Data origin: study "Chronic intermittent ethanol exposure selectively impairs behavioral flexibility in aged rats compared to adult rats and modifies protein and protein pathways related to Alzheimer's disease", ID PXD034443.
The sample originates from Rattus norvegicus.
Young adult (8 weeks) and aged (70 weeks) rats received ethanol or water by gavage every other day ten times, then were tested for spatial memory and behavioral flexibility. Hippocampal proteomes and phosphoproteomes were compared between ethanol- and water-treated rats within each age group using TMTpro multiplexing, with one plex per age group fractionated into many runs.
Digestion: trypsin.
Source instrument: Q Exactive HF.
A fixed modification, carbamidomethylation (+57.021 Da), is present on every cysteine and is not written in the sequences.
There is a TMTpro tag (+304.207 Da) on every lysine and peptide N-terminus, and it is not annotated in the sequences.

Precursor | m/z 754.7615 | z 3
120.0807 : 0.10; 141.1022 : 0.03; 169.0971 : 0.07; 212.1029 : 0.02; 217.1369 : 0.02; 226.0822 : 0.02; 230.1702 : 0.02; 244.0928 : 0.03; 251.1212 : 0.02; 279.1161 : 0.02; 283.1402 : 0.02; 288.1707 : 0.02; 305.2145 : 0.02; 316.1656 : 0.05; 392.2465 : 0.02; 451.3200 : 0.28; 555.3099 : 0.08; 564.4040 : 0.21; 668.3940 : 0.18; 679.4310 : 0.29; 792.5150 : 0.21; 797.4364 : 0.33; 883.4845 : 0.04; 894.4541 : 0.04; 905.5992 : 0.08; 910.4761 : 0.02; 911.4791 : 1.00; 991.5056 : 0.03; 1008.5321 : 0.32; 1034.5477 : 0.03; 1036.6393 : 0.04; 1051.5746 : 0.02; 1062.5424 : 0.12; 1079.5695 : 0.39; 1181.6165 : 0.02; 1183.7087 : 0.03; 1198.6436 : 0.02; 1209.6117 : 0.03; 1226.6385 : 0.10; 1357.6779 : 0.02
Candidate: SYLENPAFMLLDLK 99%
Precursor error: -0.0 ppm | Share of listed intensity explained: 97% | Bonds covered: 13 of 13 | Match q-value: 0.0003 | Protein match: Dihydrolipoamide acetyltransferase component of pyruvate dehydrogenase complex (Dbt, F7EMY8) | Location: 469-482 | Protein's organism: Rattus norvegicus | Precursor neutral mass: 2261.263 Da
Identified fragments: 120.0807 is imm. F, 141.1022 is internal-PA-28, 169.0971 is internal-PA, 212.1029 is internal-NP, 226.0822 is internal-EN-18, 244.0928 is internal-EN, 251.1212 is internal-FM-28, 279.1161 is internal-FM, 283.1402 is internal-NPA, 305.2145 is whole tag, 316.1656 is internal-PAF, 392.2465 is b1, 451.3200 is y1, 555.3099 is b2, 564.4040 is y2, 668.3940 is b3, 679.4310 is y3, 792.5150 is y4, 797.4364 is b4, 883.4845 is a5, 894.4541 is b5-17, 905.5992 is y5, 911.4791 is b5, 991.5056 is b6-17, 1008.5321 is b6, 1036.6393 is y6, 1051.5746 is a7, 1062.5424 is b7-17, 1079.5695 is b7, 1183.7087 is y7, 1198.6436 is a8, 1209.6117 is b8-17, 1226.6385 is b8, 1357.6779 is b9